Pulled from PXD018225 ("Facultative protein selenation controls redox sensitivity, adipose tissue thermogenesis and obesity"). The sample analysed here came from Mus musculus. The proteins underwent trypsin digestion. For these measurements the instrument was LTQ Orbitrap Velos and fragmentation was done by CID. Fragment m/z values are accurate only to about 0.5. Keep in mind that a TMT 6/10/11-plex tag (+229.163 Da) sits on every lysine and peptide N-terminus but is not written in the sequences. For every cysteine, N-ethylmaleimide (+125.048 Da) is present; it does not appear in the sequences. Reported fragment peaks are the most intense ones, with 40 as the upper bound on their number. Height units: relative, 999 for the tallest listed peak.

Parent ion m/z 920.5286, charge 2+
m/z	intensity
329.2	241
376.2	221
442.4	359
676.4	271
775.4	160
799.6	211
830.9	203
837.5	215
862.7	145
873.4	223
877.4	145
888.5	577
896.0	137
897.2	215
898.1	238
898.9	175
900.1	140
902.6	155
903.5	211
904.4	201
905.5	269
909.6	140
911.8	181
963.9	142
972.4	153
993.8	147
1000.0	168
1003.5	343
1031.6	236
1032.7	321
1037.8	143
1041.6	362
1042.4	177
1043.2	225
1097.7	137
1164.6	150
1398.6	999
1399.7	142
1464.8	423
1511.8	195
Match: VLPNAICVGAGDK
Probability: 99%
PTMs: only the fixed ones; Mass error: +5.2 ppm; Intensity explained: 41%; Bond coverage: 6 of 12; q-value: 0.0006; Precursor neutral mass: 1839.043 Da
Labelled peaks:
1398.6: y11
1464.8: b12
442.4: b2
1003.5: y7
676.4: y5
329.2: b1
376.2: y1
837.5: b6
1511.8: y12
911.8: p-H2O++
775.4: y6
1164.6: b8
1399.7: y11 13C